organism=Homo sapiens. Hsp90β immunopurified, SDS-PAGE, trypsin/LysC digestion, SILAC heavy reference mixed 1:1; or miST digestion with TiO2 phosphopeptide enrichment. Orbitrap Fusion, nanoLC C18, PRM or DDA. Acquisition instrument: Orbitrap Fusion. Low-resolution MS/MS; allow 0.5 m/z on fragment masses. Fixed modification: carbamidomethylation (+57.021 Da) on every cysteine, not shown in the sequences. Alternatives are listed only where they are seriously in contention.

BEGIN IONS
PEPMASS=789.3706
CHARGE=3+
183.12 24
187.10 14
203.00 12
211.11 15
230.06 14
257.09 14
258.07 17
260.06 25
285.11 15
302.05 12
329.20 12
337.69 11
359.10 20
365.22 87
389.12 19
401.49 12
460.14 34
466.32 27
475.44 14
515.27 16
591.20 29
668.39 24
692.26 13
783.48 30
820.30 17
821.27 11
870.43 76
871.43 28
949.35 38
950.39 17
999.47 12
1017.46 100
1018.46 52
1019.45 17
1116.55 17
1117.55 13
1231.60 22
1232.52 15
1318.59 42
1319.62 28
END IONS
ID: MQEAMTQEVSDVFSDTTTPIK[Label:13C(6)15N(2)] - 0.99
Calculated monoisotopic mass: 2365.0909 Da | Bonds covered: 15 of 20 | From protein: Vinculin (VCL, P18206) | Taxon: Homo sapiens | Observed mass: 2365.090 Da
Ions assigned:
y3: 365.22
y3 2+: 183.12
y4: 466.32
y6: 668.39
y8: 870.43
y9: 1017.46
y10: 1116.55
y11: 1231.60
y12: 1318.59
b2: 260.06
b3: 389.12
b4: 460.14
b5: 591.20
b6: 692.26
b7: 820.30
b8: 949.35
y9-H2O: 999.47
b7 isotope: 821.27
y8 isotope: 871.43
b8 isotope: 950.39
y9 isotope: 1018.46
y10 isotope: 1117.55
y11 isotope: 1232.52
y12 isotope: 1319.62